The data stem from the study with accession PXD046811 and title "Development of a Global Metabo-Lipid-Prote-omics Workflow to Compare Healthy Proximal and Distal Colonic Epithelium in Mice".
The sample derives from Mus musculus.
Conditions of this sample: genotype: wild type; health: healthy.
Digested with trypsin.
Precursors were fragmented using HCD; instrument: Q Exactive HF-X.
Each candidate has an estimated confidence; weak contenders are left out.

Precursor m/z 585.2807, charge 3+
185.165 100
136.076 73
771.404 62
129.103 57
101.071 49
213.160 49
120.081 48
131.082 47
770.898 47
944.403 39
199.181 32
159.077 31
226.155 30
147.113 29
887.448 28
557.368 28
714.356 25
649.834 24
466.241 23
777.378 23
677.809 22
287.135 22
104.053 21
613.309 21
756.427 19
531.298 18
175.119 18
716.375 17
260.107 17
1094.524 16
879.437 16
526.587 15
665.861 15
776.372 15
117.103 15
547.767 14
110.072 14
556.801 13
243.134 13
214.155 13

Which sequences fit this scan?
SAQIMESQYGHLFDK
Match confidence: 99%
Alternatives: -

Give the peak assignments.
147.113: y1 | 716.375: y6 | 879.437: y7 | 1094.524: y9 | 547.767: y9++ | 677.809: y11++ | 159.077: b2 | 287.135: b3 | 129.103: y1-H2O | 131.082: a2 | 101.071: imm Q | 104.053: imm M | 110.072: imm H | 120.081: imm F | 136.076: imm Y

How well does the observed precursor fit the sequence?
Error in ppm: +3.5 (calculated m/z 585.2786).

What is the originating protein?
MAGUK p55 subfamily member 7 (Mpp7, Q8BVD5), residues 527 to 541.

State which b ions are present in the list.
b2 and b3.

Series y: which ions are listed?
y1, y6, y7, y9 and y11.